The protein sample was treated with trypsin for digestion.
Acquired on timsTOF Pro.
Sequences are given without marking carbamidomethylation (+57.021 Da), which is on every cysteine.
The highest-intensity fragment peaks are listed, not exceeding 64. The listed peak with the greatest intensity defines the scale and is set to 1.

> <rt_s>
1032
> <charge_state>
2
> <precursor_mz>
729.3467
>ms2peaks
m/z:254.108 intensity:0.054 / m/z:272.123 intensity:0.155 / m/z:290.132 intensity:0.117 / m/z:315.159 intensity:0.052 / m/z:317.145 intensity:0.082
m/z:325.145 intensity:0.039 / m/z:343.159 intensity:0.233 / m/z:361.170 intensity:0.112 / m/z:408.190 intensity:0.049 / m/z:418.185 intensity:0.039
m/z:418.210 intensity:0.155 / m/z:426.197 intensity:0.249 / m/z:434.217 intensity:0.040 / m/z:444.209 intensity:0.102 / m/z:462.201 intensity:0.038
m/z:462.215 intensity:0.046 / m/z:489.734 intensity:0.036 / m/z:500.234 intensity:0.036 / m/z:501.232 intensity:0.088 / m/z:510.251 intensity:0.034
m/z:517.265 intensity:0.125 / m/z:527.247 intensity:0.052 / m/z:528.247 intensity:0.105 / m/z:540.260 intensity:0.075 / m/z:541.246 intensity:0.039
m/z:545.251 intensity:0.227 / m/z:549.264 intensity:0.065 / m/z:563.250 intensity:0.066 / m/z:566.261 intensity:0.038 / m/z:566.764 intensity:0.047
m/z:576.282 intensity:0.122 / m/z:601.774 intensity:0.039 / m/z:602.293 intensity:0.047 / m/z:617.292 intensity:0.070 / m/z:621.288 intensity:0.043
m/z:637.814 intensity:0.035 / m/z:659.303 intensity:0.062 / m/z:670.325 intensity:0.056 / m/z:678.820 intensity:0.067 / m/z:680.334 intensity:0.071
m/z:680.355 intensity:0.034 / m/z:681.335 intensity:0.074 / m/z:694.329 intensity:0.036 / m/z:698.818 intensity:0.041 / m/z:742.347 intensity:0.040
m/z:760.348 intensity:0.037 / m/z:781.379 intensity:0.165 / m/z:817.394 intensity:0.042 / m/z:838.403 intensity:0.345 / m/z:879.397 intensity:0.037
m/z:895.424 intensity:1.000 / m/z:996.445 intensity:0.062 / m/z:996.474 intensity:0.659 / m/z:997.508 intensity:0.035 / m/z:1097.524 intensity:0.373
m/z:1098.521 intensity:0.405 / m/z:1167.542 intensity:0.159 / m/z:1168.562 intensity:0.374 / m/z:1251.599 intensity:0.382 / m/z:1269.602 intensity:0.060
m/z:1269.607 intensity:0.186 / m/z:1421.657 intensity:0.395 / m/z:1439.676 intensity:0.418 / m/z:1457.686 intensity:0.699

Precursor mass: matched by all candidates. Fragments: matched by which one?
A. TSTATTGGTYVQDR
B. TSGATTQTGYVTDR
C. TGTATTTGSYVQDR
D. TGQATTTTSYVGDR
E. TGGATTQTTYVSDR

Choice A (TSTATTGGTYVQDR).

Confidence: 99%
Peak annotations: 895.424 y8 | 1457.686 precursor | 996.474 y9 | 1098.521 y10 13C | 1251.599 y12-H2O | 1168.562 b12 | 1097.524 y10 | 838.403 y7 | 343.159 b4-H2O | 545.251 b6-H2O | 1269.607 y12 | 781.379 y6 | 272.123 b3-H2O | 418.210 y3 | 517.265 y4 | 290.132 b3 | 361.170 b4 | 444.209 b5-H2O | 317.145 TTGG internal | 540.260 y10-H2O^2 | 680.334 y5 | 678.820 y13^2 | 549.264 y10^2 | 659.303 b8-H2O | 462.215 b5 | 760.348 b9-H2O | 489.734 y9-H2O^2